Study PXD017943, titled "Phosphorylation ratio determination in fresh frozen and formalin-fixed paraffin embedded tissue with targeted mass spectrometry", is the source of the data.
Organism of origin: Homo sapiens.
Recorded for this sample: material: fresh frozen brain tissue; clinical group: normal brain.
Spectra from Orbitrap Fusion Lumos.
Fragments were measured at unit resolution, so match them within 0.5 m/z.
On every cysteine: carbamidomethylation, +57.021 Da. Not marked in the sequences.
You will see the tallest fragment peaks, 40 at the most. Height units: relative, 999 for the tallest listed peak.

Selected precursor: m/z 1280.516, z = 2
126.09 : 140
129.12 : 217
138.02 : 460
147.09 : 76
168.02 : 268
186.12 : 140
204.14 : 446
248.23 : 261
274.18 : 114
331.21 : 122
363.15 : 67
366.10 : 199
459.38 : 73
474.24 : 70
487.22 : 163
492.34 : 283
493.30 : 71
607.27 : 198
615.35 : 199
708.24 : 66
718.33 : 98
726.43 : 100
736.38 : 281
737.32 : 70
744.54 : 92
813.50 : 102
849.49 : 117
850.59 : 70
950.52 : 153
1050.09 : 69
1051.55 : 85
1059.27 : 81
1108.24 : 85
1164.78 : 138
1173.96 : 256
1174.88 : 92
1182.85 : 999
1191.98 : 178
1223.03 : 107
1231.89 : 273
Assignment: KSDGVKES[+79.9663]S[+79.9663]ESTNTTIEDEDTK, less likely or KSDGVKES[+79.9663]SES[+79.9663]TNTTIEDEDTK, less likely or KSDGVKESS[+79.9663]ES[+79.9663]TNTTIEDEDTK, less likely or KSDGVKES[+79.9663]SEST[+79.9663]NTTIEDEDTK, less likely
Too few site-determining ions to place the modification firmly.
Precursor neutral mass: 2559.017 Da
Fragment assignments (first sequence):
126.09 : 140 [?]
129.12 : 217 [y1-H2O]
138.02 : 460 [?]
147.09 : 76 [y1]
168.02 : 268 [?]
186.12 : 140 [?]
204.14 : 446 [?]
248.23 : 261 [y2]
274.18 : 114 [?]
331.21 : 122 [b3]
363.15 : 67 [y3]
366.10 : 199 [?]
459.38 : 73 [a5]
474.24 : 70 [y4-H2O]
487.22 : 163 [b5]
492.34 : 283 [y4]
493.30 : 71 [y4 M+1]
607.27 : 198 [y5]
615.35 : 199 [b6]
708.24 : 66 [?]
718.33 : 98 [y6-H2O]
726.43 : 100 [b7-H2O]
736.38 : 281 [y6]
737.32 : 70 [y6 M+1]
744.54 : 92 [b7]
813.50 : 102 [b8-H3PO4]
849.49 : 117 [y7]
850.59 : 70 [y7 M+1]
950.52 : 153 [y8]
1050.09 : 69 [?]
1051.55 : 85 [y9]
1059.27 : 81 [?]
1108.24 : 85 [b20-H3PO4++]
1164.78 : 138 [?]
1173.96 : 256 [?]
1174.88 : 92 [?]
1182.85 : 999 [?]
1191.98 : 178 [?]
1223.03 : 107 [?]
1231.89 : 273 [p-H3PO4++]